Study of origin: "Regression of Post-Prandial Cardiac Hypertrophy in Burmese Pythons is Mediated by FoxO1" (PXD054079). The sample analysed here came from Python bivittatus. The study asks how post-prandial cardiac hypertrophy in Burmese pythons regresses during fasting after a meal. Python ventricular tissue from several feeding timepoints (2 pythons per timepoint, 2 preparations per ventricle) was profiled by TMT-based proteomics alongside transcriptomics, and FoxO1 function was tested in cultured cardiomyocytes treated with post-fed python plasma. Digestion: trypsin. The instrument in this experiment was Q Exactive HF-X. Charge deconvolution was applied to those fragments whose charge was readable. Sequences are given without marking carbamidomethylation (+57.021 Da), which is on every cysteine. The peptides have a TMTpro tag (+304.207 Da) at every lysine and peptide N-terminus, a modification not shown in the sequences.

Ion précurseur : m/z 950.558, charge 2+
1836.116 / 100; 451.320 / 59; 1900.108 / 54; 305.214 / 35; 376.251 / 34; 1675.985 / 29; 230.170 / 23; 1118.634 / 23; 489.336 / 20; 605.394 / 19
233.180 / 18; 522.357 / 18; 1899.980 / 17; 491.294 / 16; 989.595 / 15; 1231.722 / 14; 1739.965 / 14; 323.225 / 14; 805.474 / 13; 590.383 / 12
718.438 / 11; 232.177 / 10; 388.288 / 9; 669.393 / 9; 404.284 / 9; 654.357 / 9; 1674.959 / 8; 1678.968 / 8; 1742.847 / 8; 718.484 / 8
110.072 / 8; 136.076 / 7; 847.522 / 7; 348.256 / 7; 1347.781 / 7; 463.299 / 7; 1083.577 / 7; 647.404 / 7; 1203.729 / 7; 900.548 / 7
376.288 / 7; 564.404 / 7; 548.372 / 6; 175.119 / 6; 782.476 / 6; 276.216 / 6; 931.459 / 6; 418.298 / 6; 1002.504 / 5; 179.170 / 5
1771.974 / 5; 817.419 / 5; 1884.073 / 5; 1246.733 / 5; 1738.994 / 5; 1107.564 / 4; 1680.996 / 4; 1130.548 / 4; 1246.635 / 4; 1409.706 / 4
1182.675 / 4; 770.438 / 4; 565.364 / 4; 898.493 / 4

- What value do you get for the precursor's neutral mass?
  M = (m/z − 1.00728) × 2 = 1899.101 Da.

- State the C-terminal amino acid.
  K, lysine.

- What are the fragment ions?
  y1 (451.320) | parent (1900.108) | whole tag (305.214) | b1 (376.251) | b9 (1118.634) | b2 (489.336) | y3-CH4SO (605.394) | y2 (522.357) | b8 (989.595) | b10 (1231.722) | b6 (805.474) | b3 (590.383) | b5 (718.438) | y3 (669.393) | y5-CH4SO (847.522) | a1 (348.256) | y11-CH4SO (1347.781) | b4 (647.404) | a10 (1203.729) | b7-H2O (900.548) | y4 (782.476) | y10-CH4SO (1246.733) | y8 (1182.675)

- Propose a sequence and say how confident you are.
  AITGASLAEIM[+15.9949]AK 99%

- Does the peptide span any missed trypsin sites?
  Zero missed sites.

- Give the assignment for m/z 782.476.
  The signal at m/z 782.476 is annotated y4: the last 4 residues (IMAK), charge 1+.

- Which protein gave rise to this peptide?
  Large ribosomal subunit protein eL24 (RPL24, A0A9F2QWU8), residues 81 to 93.